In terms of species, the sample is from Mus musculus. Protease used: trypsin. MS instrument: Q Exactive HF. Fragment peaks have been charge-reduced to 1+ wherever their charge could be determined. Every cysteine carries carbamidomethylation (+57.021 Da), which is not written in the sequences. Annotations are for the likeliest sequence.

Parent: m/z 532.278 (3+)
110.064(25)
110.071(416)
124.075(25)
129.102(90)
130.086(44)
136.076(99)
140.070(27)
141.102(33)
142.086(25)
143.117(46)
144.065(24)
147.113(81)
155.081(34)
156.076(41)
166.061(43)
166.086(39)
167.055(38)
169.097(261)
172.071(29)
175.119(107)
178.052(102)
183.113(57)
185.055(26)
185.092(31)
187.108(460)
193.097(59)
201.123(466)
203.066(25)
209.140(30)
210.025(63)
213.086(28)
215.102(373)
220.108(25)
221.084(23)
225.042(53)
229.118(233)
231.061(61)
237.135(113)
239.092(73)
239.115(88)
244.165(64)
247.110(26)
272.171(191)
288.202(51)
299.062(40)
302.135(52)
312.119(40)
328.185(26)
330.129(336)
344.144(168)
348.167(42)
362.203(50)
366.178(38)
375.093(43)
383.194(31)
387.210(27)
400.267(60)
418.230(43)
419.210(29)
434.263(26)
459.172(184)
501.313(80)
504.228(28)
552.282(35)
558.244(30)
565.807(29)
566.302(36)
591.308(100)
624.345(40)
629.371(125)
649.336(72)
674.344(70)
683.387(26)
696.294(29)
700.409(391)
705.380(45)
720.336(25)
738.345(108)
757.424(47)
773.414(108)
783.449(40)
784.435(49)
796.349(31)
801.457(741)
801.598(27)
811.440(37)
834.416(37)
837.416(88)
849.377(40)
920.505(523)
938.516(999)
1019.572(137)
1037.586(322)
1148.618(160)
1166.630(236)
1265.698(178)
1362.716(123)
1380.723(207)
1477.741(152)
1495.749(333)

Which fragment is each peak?
| m/z | ion |
|---|---|
| 175.119 | y1 |
| 272.171 | y2 |
| 400.267 | y3 |
| 501.313 | y4 |
| 629.371 | y5 |
| 700.409 | y6 |
| 801.457 | y7 |
| 938.516 | y8 |
| 1037.586 | y9 |
| 1166.630 | y10 |
| 1265.698 | y11 |
| 1380.723 | y12 |
| 1495.749 | y13 |
| 215.102 | b2 |
| 330.129 | b3 |
| 558.244 | b5 |
| 683.387 | y6-NH3 |
| 783.449 | y7-H2O |
| 784.435 | y7-NH3 |
| 920.505 | y8-H2O |
| 1019.572 | y9-H2O |
| 1148.618 | y10-H2O |
| 624.345 | y11-H2O(2+) |
| 1362.716 | y12-H2O |
| 1477.741 | y13-H2O |
| 312.119 | b3-H2O |
| 187.108 | a2 |
| 302.135 | a3 |
| 201.123 | internal VE-CO |
| 203.066 | internal DD-CO |
| 209.140 | internal VH-CO |
| 229.118 | internal VE |
| 231.061 | internal DD |
| 237.135 | internal VH |
| 239.115 | internal HT |
| 328.185 | internal VEV |
| 344.144 | internal DVE |
| 348.167 | internal EVH-H2O |
| 366.178 | internal EVH |
| 459.172 | internal DDVE |
| 110.071 | imm. H |

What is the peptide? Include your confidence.
VDDVEVHTAQTKPR
Certainty: very strong